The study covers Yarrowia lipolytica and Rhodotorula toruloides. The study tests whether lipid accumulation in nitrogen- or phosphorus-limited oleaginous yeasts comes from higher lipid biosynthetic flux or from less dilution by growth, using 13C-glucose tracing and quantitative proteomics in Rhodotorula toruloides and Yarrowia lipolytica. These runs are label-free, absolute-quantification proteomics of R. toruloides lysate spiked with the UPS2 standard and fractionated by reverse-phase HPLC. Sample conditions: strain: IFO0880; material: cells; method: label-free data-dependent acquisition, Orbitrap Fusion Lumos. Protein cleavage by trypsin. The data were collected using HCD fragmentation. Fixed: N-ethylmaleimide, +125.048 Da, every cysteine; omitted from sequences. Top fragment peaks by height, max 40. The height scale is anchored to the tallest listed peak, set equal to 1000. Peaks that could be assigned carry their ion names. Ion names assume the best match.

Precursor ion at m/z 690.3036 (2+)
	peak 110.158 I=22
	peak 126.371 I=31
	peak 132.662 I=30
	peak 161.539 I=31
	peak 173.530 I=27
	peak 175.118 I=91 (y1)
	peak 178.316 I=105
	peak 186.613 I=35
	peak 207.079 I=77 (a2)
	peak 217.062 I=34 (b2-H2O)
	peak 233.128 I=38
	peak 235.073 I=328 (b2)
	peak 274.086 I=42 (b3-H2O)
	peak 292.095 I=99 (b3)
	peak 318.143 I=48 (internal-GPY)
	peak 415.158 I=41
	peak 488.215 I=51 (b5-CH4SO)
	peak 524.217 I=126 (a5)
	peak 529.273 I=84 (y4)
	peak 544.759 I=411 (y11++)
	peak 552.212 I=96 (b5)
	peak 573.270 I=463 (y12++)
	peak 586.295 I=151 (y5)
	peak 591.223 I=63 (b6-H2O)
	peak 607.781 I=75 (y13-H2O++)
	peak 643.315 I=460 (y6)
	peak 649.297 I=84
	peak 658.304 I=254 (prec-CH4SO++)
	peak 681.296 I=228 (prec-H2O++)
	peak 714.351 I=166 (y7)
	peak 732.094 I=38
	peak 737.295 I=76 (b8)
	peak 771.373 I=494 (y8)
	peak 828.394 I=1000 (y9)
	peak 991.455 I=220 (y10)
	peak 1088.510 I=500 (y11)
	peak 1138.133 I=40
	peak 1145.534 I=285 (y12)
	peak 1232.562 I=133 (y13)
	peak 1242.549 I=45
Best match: M[+15.9949]SGPYGGAGGPQER (almost certain)
Elemental formula: C56H86N18O21S | Monoisotopic mass: 1378.5936 Da | Precursor mass error: -0.7 ppm | Order not fixed by the main ion series: P11-E13